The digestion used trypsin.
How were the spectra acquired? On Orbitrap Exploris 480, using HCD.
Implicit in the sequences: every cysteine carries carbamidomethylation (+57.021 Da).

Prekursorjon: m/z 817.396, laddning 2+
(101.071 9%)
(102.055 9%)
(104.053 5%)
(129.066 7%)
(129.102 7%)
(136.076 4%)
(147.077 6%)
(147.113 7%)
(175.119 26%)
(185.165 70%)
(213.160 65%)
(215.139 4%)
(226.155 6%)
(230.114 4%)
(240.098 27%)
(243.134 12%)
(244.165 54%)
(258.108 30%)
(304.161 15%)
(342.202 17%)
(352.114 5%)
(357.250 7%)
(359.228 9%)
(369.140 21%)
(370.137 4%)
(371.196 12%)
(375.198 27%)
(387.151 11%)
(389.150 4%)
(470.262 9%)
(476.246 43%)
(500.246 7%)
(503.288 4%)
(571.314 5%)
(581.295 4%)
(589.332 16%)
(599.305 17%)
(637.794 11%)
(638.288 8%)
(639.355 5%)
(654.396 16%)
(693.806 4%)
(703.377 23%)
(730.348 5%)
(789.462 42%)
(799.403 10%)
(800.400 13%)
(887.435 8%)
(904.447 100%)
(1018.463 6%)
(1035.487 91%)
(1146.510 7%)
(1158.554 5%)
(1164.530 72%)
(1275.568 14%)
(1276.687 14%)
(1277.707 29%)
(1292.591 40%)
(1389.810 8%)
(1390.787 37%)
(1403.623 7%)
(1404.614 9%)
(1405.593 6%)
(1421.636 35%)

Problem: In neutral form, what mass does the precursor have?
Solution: It is 1632.777 Da, since (m/z − 1.00728) × 2 gives that value.

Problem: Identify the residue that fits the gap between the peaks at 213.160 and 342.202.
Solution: gap=129.042; residue=glutamate (E); residue mass=129.043

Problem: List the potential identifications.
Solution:
- VLEQEMSNNLTAER [0.99]

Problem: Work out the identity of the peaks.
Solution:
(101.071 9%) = immonium Q
(102.055 9%) = immonium E
(104.053 5%) = immonium M
(129.066 7%) = n/a
(129.102 7%) = n/a
(136.076 4%) = n/a
(147.077 6%) = n/a
(147.113 7%) = n/a
(175.119 26%) = y1
(185.165 70%) = a2
(213.160 65%) = b2
(215.139 4%) = internal LT
(226.155 6%) = n/a
(230.114 4%) = internal EQ-CO
(240.098 27%) = internal EQ-H2O
(243.134 12%) = internal LE
(244.165 54%) = n/a
(258.108 30%) = internal EQ
(304.161 15%) = y2
(342.202 17%) = b3
(352.114 5%) = n/a
(357.250 7%) = n/a
(359.228 9%) = n/a
(369.140 21%) = internal EQE-H2O
(370.137 4%) = n/a
(371.196 12%) = internal LEQ
(375.198 27%) = y3
(387.151 11%) = internal EQE
(389.150 4%) = internal QEM
(470.262 9%) = b4
(476.246 43%) = y4
(500.246 7%) = n/a
(503.288 4%) = n/a
(571.314 5%) = y5-H2O
(581.295 4%) = b5-H2O
(589.332 16%) = y5
(599.305 17%) = b5
(637.794 11%) = y11-H2O(2+)
(638.288 8%) = y11-NH3(2+)
(639.355 5%) = n/a
(654.396 16%) = n/a
(693.806 4%) = n/a
(703.377 23%) = y6
(730.348 5%) = b6
(789.462 42%) = n/a
(799.403 10%) = y7-H2O
(800.400 13%) = n/a
(887.435 8%) = n/a
(904.447 100%) = y8
(1018.463 6%) = y9-NH3
(1035.487 91%) = y9
(1146.510 7%) = y10-H2O
(1158.554 5%) = b10
(1164.530 72%) = y10
(1275.568 14%) = y11-NH3
(1276.687 14%) = n/a
(1277.707 29%) = n/a
(1292.591 40%) = y11
(1389.810 8%) = n/a
(1390.787 37%) = n/a
(1403.623 7%) = y12-H2O
(1404.614 9%) = y12-NH3
(1405.593 6%) = n/a
(1421.636 35%) = y12

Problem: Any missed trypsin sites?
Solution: None.

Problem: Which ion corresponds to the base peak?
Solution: m/z 904.447: y8, the last 8 residues (SNNLTAER), charge 1+.

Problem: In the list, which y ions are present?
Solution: y1, y2, y3, y4, y5, y6, y8, y9, y10, y11 and y12.